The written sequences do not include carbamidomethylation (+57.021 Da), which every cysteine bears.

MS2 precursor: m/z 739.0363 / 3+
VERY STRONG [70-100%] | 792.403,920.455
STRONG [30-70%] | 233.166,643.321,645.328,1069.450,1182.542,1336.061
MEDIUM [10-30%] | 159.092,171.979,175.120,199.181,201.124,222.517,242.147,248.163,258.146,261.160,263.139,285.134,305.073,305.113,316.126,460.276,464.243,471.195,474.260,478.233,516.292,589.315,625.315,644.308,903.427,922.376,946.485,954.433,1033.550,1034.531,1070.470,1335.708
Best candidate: IDSPEGHDAFLLQFEQVNR, probability 90%
PTMs: none; Molecular formula: C98H147N27O32; Precursor error: +7.5 ppm; Share of listed intensity explained: 51%; Bond coverage: 8 of 18; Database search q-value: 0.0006; Organism: Sordaria macrospora; Stretches of unproven order: I1-A9, Q16-N18
Interpreted peaks: y1 (175.120); a2 (201.124); internal FL-CO (233.166); internal LQ (242.147); internal FL (261.160); internal HDAF (471.195); y4 (516.292); y5 (645.328); y6 (792.403); y7-NH3 (903.427); y7 (920.455); b9 (922.376); y8 (1033.550); b10 (1069.450); b11 (1182.542)

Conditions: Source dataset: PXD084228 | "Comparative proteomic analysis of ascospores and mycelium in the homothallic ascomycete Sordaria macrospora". The origin of the sample is Sordaria macrospora. Sample conditions: genotype: wild type; medium: SWG medium. Proteins were subjected to digestion with trypsin. Spectra were recorded on Q Exactive HF using HCD fragmentation.